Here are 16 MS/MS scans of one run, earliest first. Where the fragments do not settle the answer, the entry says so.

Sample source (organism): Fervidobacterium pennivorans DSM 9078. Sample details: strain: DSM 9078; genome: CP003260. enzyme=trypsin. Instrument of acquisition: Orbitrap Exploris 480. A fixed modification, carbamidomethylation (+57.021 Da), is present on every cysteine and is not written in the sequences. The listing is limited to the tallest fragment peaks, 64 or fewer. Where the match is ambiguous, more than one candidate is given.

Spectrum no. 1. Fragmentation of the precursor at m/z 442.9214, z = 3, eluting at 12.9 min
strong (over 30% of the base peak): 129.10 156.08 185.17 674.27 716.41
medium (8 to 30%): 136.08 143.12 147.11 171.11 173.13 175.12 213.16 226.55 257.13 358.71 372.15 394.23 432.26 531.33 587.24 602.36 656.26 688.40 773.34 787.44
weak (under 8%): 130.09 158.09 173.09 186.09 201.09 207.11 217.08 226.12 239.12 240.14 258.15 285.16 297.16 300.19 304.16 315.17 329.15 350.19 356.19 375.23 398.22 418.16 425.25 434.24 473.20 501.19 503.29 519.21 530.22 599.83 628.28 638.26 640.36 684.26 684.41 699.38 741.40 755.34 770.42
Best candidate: KKESITHQISR
Certainty: fairly confident
Molecular formula: C56H99N19O18
Theoretical neutral mass: 1325.7415 Da
Bond coverage: 7 of 10
Fragment assignments:
| m/z | ion |
|---|---|
| 129.10 | b(2)^2+ |
| 158.09 | y(1)-17 |
| 175.12 | y(1) |
| 375.23 | y(3) |
| 503.29 | y(4) |
| 599.83 | y(10)^2+ |
| 640.36 | y(5) |
| 741.40 | y(6) |
Looks chimeric with: VANAVKER, 2+, precursor 443.76. Ions: b(2) 171.11, b(3) 285.16, y(2) 304.16, b(4) 356.19, y(3) 432.26, y(4) 531.33, y(5) 602.36, y(6) 716.41, y(7) 787.44

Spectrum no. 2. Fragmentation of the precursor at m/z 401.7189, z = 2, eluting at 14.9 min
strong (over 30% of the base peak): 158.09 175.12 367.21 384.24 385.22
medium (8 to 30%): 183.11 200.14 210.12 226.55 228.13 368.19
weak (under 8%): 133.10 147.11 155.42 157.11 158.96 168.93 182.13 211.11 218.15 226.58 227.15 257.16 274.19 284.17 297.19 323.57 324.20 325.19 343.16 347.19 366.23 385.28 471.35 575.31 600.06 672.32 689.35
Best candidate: INEVEAK
Certainty: fairly confident
Molecular formula: C34H59N9O13
Theoretical neutral mass: 801.4232 Da
Bond coverage: 5 of 6
Fragment assignments:
| m/z | ion |
|---|---|
| 147.11 | y(1) |
| 200.14 | a(2) |
| 210.12 | b(2)-18 |
| 211.11 | b(2)-17 |
| 218.15 | y(2) |
| 228.13 | b(2) |
| 347.19 | y(3) |
| 672.32 | y(6)-17 |
| 689.35 | y(6) |

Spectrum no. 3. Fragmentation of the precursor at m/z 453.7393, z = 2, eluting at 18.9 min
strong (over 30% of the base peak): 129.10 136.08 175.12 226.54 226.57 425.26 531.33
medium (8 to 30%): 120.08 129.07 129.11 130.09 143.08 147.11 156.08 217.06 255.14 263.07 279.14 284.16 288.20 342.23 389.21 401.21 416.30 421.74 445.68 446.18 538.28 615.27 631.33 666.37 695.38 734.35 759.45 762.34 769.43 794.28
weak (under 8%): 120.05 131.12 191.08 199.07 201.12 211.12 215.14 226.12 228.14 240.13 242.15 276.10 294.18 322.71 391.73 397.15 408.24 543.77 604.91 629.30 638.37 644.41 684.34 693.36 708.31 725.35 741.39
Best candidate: M[Oxidation]DIDIRK
Certainty: fairly confident
Molecular formula: C37H67N11O13S
Theoretical neutral mass: 905.4641 Da
Bond coverage: 5 of 6
Fragment assignments:
| m/z | ion |
|---|---|
| 120.05 | a(1) |
| 129.10 | y(1)-18 |
| 129.11 | R immonium |
| 130.09 | y(1)-17 |
| 147.11 | y(1) |
| 199.07 | b(2)-64 |
| 263.07 | b(2) |
| 322.71 | y(5)^2+ |
| 416.30 | y(3) |
| 421.74 | p-64^2+ |
| 531.33 | y(4) |
| 644.41 | y(5) |
| 759.45 | y(6) |

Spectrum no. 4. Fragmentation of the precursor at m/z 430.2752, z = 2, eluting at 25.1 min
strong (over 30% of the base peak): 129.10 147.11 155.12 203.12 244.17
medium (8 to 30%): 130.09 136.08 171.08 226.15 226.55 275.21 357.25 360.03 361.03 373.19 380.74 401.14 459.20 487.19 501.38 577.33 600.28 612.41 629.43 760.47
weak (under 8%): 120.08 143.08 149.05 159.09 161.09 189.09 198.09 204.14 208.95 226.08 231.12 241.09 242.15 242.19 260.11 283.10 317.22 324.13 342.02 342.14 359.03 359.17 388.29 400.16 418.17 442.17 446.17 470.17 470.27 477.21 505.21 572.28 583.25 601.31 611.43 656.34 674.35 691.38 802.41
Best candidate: VMQLLKK
Certainty: confident
Molecular formula: C39H74N10O9S
Theoretical neutral mass: 858.5361 Da
Bond coverage: 6 of 6
Fragment assignments:
| m/z | ion |
|---|---|
| 129.10 | y(1)-18 |
| 130.09 | y(1)-17 |
| 147.11 | y(1) |
| 203.12 | a(2) |
| 231.12 | b(2) |
| 275.21 | y(2) |
| 359.17 | b(3) |
| 373.19 | internal-MQL |
| 380.74 | y(6)^2+ |
| 388.29 | y(3) |
| 501.38 | y(4) |
| 612.41 | y(5)-17 |
| 629.43 | y(5) |
| 760.47 | y(6) |

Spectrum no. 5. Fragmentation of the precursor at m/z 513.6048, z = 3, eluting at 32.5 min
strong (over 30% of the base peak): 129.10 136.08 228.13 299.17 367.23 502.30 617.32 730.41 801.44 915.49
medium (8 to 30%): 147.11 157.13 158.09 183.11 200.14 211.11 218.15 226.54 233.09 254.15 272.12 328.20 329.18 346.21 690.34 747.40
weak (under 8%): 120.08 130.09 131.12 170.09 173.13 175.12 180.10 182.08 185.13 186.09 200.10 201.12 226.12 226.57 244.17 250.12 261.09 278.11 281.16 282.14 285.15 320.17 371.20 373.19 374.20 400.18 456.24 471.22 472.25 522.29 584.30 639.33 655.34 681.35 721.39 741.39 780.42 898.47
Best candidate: IM[Oxidation]IHQPLGGAEGTAK
Certainty: fairly confident
Molecular formula: C66H111N19O21S
Theoretical neutral mass: 1537.7923 Da
Bond coverage: 4 of 14
Fragment assignments:
| m/z | ion |
|---|---|
| 129.10 | y(1)-18 |
| 130.09 | y(1)-17 |
| 147.11 | y(1) |
| 180.10 | y(4)-17^2+ |
| 200.14 | y(2)-18 |
| 201.12 | y(2)-17 |
| 218.15 | y(2) |
| 320.17 | b(5)^2+ |
| 639.33 | b(5) |
| 690.34 | y(8) |

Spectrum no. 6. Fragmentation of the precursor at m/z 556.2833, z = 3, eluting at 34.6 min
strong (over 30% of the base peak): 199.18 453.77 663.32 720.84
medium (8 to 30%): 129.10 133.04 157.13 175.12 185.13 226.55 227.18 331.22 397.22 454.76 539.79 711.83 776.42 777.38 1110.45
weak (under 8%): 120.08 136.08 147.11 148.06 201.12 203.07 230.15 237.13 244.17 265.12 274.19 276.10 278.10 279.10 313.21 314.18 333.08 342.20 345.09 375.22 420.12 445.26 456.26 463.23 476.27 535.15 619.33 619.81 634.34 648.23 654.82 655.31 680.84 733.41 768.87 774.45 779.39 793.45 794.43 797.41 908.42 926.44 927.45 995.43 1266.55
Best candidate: LIDSCGDIPLHDRR
Certainty: confident
Molecular formula: C69H115N23O23S
Theoretical neutral mass: 1665.8257 Da
Bond coverage: 9 of 13
Fragment assignments:
| m/z | ion |
|---|---|
| 133.04 | C(cam) immonium |
| 175.12 | y(1) |
| 199.18 | a(2) |
| 203.07 | internal-DS |
| 227.18 | b(2) |
| 313.21 | y(2)-18 |
| 331.22 | y(2) |
| 333.08 | internal-CGD |
| 342.20 | b(3) |
| 397.22 | y(6)^2+ |
| 420.12 | internal-DSCG |
| 445.26 | y(7)-17^2+ |
| 453.77 | y(7)^2+ |
| 463.23 | internal-PLHD |
| 539.79 | y(9)^2+ |
| 619.33 | internal-PLHDR |
| 619.81 | y(10)^2+ |
| 654.82 | y(11)-17^2+ |
| 663.32 | y(11)^2+ |
| 711.83 | y(12)-18^2+ |
| 720.84 | y(12)^2+ |
| 768.87 | y(13)-17^2+ |
| 776.42 | y(6)-17 |
| 777.38 | y(13)^2+ |
| 793.45 | y(6) |

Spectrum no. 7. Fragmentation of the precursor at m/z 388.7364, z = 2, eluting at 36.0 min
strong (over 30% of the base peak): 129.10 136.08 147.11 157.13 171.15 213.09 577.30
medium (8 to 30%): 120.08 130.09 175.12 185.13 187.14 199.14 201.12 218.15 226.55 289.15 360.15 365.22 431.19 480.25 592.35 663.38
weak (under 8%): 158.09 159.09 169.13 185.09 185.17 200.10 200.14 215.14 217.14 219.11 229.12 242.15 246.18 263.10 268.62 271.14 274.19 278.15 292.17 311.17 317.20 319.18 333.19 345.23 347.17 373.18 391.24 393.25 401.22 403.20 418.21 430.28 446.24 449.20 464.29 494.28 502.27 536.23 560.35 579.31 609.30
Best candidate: LAGAAFVK
Certainty: confident
Molecular formula: C37H61N9O9
Theoretical neutral mass: 775.4592 Da
Bond coverage: 7 of 7
Fragment assignments:
| m/z | ion |
|---|---|
| 120.08 | F immonium |
| 129.10 | y(1)-18 |
| 130.09 | y(1)-17 |
| 147.11 | y(1) |
| 157.13 | a(2) |
| 185.13 | b(2) |
| 200.10 | internal-AGA |
| 242.15 | b(3) |
| 246.18 | y(2) |
| 271.14 | internal-AGAA |
| 347.17 | internal-GAAF |
| 393.25 | y(3) |
| 464.29 | y(4) |
| 592.35 | y(6) |
| 663.38 | y(7) |

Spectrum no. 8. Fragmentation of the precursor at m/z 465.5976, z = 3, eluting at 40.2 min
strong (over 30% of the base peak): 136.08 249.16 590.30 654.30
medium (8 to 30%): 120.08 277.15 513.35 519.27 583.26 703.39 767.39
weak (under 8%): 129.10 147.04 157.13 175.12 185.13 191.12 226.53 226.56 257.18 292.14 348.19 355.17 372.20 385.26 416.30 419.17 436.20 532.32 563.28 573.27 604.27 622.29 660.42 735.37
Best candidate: DGGKTYIFPIRK
Certainty: fairly confident
Molecular formula: C65H103N17O17
Theoretical neutral mass: 1393.7718 Da
Bond coverage: 4 of 11
Fragment assignments:
| m/z | ion |
|---|---|
| 120.08 | F immonium |
| 129.10 | y(1)-18 |
| 136.08 | Y immonium |
| 257.18 | y(4)^2+ |
| 416.30 | y(3) |
| 513.35 | y(4) |
| 604.27 | b(6)-18 |
| 622.29 | b(6) |
| 660.42 | y(5) |
| 735.37 | b(7) |
Looks chimeric with: YLAFNM[Oxidation]R, 2+, precursor 465.73. Ions: y(1) 175.12, b(2) 277.15, b(3) 348.19, y(3) 436.20, y(4) 583.26, y(5) 654.30, y(6) 767.39

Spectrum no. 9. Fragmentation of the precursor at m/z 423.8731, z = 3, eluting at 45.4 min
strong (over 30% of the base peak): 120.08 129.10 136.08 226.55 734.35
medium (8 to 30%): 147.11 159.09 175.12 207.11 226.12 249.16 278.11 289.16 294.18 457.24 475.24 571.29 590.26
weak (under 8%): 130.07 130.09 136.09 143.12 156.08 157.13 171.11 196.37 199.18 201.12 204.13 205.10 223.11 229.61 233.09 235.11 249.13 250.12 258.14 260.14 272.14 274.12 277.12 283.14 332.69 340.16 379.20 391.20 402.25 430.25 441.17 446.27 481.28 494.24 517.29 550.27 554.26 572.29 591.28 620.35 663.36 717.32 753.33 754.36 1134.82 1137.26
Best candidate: KMGISYDWNR
Certainty: confident
Molecular formula: C56H84N16O16S
Theoretical neutral mass: 1268.5972 Da
Bond coverage: 7 of 9
Fragment assignments:
| m/z | ion |
|---|---|
| 136.08 | Y immonium |
| 159.09 | W immonium |
| 175.12 | y(1) |
| 207.11 | b(4)-17^2+ |
| 229.61 | y(3)-17^2+ |
| 258.14 | internal-GIS |
| 260.14 | b(2) |
| 272.14 | y(2)-17 |
| 289.16 | y(2) |
| 402.25 | a(4) |
| 430.25 | b(4) |
| 475.24 | y(3) |
| 517.29 | b(5) |
| 590.26 | y(4) |
| 753.33 | y(5) |

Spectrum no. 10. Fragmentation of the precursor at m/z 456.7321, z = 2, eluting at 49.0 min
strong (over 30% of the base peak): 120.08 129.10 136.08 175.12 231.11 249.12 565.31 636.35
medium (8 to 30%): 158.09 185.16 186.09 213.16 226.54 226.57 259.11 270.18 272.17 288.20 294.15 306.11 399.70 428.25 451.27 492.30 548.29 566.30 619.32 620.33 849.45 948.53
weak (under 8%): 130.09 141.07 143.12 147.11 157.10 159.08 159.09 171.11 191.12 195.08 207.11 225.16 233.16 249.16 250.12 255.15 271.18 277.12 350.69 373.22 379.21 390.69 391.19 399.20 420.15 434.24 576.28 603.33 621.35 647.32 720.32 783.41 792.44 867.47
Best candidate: EFANYLR
Certainty: confident
Molecular formula: C42H61N11O12
Theoretical neutral mass: 911.4501 Da
Bond coverage: 6 of 6
Fragment assignments:
| m/z | ion |
|---|---|
| 120.08 | F immonium |
| 136.08 | Y immonium |
| 158.09 | y(1)-17 |
| 175.12 | y(1) |
| 186.09 | internal-AN |
| 249.12 | a(2) |
| 259.11 | b(2)-18 |
| 271.18 | y(2)-17 |
| 277.12 | b(2) |
| 288.20 | y(2) |
| 434.24 | y(3)-17 |
| 451.27 | y(3) |
| 548.29 | y(4)-17 |
| 565.31 | y(4) |
| 619.32 | y(5)-17 |
| 636.35 | y(5) |
| 783.41 | y(6) |

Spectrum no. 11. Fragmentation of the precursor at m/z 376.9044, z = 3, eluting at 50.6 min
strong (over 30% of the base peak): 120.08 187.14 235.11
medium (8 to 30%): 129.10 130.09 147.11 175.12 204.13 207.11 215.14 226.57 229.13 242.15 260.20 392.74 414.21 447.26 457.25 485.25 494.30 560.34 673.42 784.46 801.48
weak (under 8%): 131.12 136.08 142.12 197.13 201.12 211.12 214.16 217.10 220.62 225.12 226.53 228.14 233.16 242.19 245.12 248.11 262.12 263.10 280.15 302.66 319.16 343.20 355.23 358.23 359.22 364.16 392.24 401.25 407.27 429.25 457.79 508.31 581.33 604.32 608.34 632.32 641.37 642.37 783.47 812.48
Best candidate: ITLQLLKDGK
Certainty: confident
Molecular formula: C51H93N13O15
Theoretical neutral mass: 1127.6914 Da
Bond coverage: 9 of 9
Fragment assignments:
| m/z | ion |
|---|---|
| 129.10 | y(1)-18 |
| 130.09 | y(1)-17 |
| 147.11 | y(1) |
| 187.14 | a(2) |
| 197.13 | b(2)-18 |
| 204.13 | y(2) |
| 215.14 | b(2) |
| 319.16 | y(3) |
| 343.20 | internal-TLQ |
| 355.23 | internal-LQL |
| 392.24 | y(7)-18^2+ |
| 392.74 | y(7)-17^2+ |
| 401.25 | y(7)^2+ |
| 429.25 | y(4)-18 |
| 447.26 | y(4) |
| 457.79 | y(8)^2+ |
| 508.31 | y(9)^2+ |
| 560.34 | y(5) |
| 673.42 | y(6) |
| 783.47 | y(7)-18 |
| 784.46 | y(7)-17 |
| 801.48 | y(7) |
Looks chimeric with: AREGAFSFLK, 3+, precursor 375.87. Ions: b(2) 228.14, y(2) 260.20, y(3) 407.27, b(4) 414.21, b(5) 485.25, y(4) 494.30, b(6) 632.32, y(5) 641.37

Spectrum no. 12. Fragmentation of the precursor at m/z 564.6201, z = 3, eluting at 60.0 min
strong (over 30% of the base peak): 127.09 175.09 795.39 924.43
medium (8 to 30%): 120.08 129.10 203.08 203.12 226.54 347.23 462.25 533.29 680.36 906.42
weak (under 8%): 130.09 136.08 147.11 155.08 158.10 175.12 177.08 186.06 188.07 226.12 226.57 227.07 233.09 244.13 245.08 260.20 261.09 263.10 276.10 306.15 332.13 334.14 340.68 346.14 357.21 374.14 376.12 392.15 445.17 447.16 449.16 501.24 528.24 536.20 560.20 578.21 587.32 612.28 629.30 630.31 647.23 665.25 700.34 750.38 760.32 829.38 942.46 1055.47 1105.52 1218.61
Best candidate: MVDKLYIEAQYYR
Certainty: fairly confident
Molecular formula: C78H118N18O22S
Theoretical neutral mass: 1690.8389 Da
Bond coverage: 9 of 12
Fragment assignments:
| m/z | ion |
|---|---|
| 136.08 | Y immonium |
| 175.12 | y(1) |
| 203.12 | a(2) |
| 346.14 | b(3) |
| 501.24 | y(3) |
| 587.32 | b(5) |
| 612.28 | y(4)-17 |
| 629.30 | y(4) |
| 700.34 | y(5) |
| 750.38 | b(6) |
| 829.38 | y(6) |
| 942.46 | y(7) |
| 1105.52 | y(8) |
| 1218.61 | y(9) |

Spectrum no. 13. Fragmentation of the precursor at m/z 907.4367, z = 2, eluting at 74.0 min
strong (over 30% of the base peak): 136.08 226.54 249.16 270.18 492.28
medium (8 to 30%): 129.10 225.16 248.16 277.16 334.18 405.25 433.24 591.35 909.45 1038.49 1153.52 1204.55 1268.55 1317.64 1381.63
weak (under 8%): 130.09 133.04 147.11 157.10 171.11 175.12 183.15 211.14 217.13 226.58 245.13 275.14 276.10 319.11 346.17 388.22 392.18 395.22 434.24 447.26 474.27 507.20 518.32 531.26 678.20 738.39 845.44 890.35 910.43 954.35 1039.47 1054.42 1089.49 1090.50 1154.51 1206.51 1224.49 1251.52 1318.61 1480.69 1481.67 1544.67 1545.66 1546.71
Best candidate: VGIYIDDEGNM[Oxidation]VPFTK
Certainty: confident
Molecular formula: C81H124N18O27S
Theoretical neutral mass: 1812.8604 Da
Bond coverage: 13 of 15
Fragment assignments:
| m/z | ion |
|---|---|
| 129.10 | a(2) |
| 130.09 | y(1)-17 |
| 136.08 | Y immonium |
| 147.11 | y(1) |
| 157.10 | b(2) |
| 171.11 | internal-GI |
| 217.13 | internal-PF-28 |
| 245.13 | internal-PF |
| 248.16 | y(2) |
| 249.16 | internal-IY-28 |
| 270.18 | b(3) |
| 277.16 | internal-IY |
| 319.11 | internal-GNM[Oxidation] |
| 334.18 | internal-GIY |
| 392.18 | internal-YID |
| 395.22 | y(3) |
| 405.25 | a(4) |
| 433.24 | b(4) |
| 474.27 | y(4)-18 |
| 492.28 | y(4) |
| 591.35 | y(5) |
| 738.39 | y(6) |
| 909.45 | y(8) |
| 1038.49 | y(9) |
| 1153.52 | y(10) |
| 1204.55 | y(11)-64 |
| 1206.51 | b(11)-17 |
| 1251.52 | y(11)-17 |
| 1268.55 | y(11) |
| 1381.63 | y(12) |
| 1480.69 | y(13)-64 |
| 1544.67 | y(13) |

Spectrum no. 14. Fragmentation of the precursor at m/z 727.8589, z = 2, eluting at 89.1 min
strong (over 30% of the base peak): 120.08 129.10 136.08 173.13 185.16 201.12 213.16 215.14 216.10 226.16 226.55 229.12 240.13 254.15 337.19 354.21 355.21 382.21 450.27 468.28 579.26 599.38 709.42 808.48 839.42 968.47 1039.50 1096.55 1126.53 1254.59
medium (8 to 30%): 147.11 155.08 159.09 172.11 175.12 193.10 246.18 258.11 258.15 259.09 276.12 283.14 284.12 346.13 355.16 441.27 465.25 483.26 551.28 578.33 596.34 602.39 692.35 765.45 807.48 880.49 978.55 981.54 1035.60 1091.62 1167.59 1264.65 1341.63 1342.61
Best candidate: LSGASAEFLSMWR
Certainty: confident
Molecular formula: C65H99N17O19S
Theoretical neutral mass: 1453.7024 Da
Bond coverage: 9 of 12
Fragment assignments:
| m/z | ion |
|---|---|
| 120.08 | F immonium |
| 159.09 | W immonium |
| 173.13 | a(2) |
| 175.12 | y(1) |
| 201.12 | b(2) |
| 216.10 | internal-SGA |
| 240.13 | b(3)-18 |
| 258.15 | b(3) |
| 692.35 | y(5) |
| 839.42 | y(6) |
| 968.47 | y(7) |
| 1039.50 | y(8) |
| 1126.53 | y(9) |
| 1254.59 | y(11) |
| 1341.63 | y(12) |

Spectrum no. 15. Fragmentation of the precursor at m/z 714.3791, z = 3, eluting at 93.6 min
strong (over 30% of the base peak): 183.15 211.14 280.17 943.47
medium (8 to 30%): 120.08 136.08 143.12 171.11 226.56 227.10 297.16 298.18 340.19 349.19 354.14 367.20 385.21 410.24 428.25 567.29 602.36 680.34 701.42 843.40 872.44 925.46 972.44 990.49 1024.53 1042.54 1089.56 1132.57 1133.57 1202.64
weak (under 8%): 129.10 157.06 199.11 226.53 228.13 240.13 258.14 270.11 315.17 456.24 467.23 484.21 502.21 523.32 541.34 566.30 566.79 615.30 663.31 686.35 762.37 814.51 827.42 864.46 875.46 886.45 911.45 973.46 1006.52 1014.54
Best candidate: SHEIVNYELNQIVENIVK
Certainty: fairly confident
Molecular formula: C95H153N25O31
Theoretical neutral mass: 2140.1164 Da
Bond coverage: 9 of 17
Fragment assignments:
| m/z | ion |
|---|---|
| 129.10 | y(1)-18 |
| 136.08 | Y immonium |
| 354.14 | b(3) |
| 467.23 | b(4) |
| 566.30 | b(5) |
| 602.36 | y(5) |
| 663.31 | b(6)-17 |
| 680.34 | b(6) |
| 701.42 | y(6) |
| 814.51 | y(7) |
| 843.40 | b(7) |
| 972.44 | b(8) |

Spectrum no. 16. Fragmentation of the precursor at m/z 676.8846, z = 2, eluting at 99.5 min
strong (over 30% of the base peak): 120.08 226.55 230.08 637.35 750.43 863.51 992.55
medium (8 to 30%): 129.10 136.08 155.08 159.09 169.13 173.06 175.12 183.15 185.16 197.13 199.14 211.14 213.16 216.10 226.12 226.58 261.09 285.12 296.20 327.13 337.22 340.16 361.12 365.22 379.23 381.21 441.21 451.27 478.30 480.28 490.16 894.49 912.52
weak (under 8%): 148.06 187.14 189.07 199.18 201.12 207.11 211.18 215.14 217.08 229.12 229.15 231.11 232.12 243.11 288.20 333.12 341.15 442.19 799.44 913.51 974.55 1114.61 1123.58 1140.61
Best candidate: VIVFDVFSLWK
Certainty: tentative
Fragment assignments:
| m/z | ion |
|---|---|
| 120.08 | F immonium |
| 129.10 | y(1)-18 |
| 159.09 | W immonium |
| 185.16 | a(2) |
| 213.16 | b(2) |
| 894.49 | y(7) |
| 1123.58 | y(9)-17 |
| 1140.61 | y(9) |
Looks chimeric with: DGGMEIIWYLR, 2+, precursor 676.84. Ions: b(2) 173.06, y(1) 175.12, b(3) 230.08, y(2) 288.20, b(4) 361.12, y(3) 451.27, b(5) 490.16, y(4) 637.35, y(5) 750.43, y(6) 863.51, y(7) 992.55